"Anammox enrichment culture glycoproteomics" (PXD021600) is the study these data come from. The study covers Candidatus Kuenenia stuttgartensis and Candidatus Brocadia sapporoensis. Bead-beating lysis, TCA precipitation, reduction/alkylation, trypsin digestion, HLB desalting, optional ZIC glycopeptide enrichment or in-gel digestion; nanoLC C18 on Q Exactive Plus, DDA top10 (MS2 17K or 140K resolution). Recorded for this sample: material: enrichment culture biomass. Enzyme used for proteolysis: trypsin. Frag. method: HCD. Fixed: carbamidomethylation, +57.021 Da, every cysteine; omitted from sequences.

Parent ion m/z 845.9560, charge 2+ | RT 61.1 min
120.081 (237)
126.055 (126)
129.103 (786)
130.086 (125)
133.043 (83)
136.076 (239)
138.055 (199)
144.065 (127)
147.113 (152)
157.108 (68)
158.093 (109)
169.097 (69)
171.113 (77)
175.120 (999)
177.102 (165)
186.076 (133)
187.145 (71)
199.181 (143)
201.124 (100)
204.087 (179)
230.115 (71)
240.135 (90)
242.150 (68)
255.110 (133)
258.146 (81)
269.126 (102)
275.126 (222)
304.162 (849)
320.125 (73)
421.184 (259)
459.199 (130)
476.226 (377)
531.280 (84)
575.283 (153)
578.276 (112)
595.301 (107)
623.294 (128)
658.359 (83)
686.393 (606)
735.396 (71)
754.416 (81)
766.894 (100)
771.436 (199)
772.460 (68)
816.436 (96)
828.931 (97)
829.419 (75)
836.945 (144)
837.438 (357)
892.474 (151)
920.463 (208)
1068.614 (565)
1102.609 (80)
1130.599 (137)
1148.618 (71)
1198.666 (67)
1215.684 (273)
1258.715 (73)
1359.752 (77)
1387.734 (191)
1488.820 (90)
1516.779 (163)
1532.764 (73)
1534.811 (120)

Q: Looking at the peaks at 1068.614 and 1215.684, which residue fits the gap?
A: With a residue mass of 147.068, phenylalanine (F) matches the gap of 147.070.

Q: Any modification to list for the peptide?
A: No modification to report.

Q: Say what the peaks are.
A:
y1 +R	175.120
y2 +E	304.162
y6	771.436
y9 +PSL	1068.614
y10 +F	1215.684
y11^2 +R	686.393
b3 +GFD	320.125
b4 +R	476.226
b5 +F	623.294
b8 +PSL	920.463
b10 +PL	1130.599
b12 +KE	1387.734
b13 +E	1516.779
y1-18	157.108
y1-17	158.093
y6-17	754.416
y12-17^2	735.396
b4-17	459.199
a2	177.102
a5	595.301
a8	892.474
a10	1102.609
a12	1359.752
precursor-18^2	836.945
precursor-17^2	837.438
internal SL	201.124
internal KE-18	240.135
internal KE	258.146
immonium F	120.081

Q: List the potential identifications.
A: GFDRFPSLPLKEER, probability 0.99

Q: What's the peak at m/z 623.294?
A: m/z: 623.294 | Ion: b5 | Description: the first 5 residues (GFDRF), charge 1+

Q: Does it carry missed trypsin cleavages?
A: Missed after R4 and K11; count 2.

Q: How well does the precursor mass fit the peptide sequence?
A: Calculated m/z 845.9492 implies an error of +8.0 ppm.